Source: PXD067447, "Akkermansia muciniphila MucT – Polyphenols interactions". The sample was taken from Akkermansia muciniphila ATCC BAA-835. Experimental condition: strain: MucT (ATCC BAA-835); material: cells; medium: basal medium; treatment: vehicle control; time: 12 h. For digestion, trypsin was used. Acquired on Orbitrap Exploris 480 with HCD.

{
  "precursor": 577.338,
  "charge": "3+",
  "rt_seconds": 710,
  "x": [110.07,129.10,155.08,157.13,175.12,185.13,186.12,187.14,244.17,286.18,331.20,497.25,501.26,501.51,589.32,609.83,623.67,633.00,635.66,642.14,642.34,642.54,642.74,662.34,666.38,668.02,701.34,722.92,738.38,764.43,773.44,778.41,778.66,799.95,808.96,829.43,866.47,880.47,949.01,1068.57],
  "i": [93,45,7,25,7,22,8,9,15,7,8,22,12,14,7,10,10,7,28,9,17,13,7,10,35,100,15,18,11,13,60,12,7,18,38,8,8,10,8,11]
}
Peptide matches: {"IATLLEEHVKKHSPK": "very high, 99%"}
Modifications: none | Explained intensity: 52% | Bonds covered: 7 of 14 | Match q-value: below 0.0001 | Protein's organism: Akkermansia muciniphila | Precursor neutral mass: 1728.992 Da | Stretches of unproven order: E6-H12, P14-K15
Peak annotations: {"H immonium": 110.07, "y1-H2O": 129.10, "a2": 157.13, "b2": 185.13, "y2": 244.17, "b3": 286.18, "y3": 331.20, "y10++": 609.83, "y11++": 666.38, "y12++": 722.92, "y13-H2O++": 764.43, "y13++": 773.44, "y14-H2O++": 799.95, "y14++": 808.96}